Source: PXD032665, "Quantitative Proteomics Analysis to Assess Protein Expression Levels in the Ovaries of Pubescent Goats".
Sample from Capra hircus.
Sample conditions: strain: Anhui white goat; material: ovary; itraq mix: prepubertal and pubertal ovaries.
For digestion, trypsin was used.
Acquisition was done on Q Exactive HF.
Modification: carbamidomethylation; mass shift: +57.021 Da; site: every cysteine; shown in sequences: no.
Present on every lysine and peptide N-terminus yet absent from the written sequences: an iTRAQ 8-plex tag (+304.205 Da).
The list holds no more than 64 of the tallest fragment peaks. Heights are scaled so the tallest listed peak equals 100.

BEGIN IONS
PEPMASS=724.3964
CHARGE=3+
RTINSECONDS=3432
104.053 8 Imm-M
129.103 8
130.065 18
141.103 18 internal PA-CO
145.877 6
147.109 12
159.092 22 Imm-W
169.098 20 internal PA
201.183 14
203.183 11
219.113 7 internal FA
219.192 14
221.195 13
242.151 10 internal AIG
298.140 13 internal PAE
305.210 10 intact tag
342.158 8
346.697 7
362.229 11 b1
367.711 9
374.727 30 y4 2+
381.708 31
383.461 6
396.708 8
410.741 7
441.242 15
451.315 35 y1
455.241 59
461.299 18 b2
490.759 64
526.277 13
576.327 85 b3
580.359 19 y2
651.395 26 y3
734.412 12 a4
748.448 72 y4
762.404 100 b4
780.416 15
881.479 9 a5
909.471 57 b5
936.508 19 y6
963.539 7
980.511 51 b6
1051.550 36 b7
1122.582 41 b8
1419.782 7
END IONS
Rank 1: GVDWFAAAIGMPAEK 0.99
Modifications: only the fixed ones
Molecular formula: C86[13C]14H155N23[15N]2O26S
Theoretical neutral mass: 2170.1706 Da
Mass error: -1.5 ppm
Backbone bonds with an ion: 13 of 14
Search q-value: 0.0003
Precursor neutral mass: 2170.167 Da
Order taken from the database: G10-M11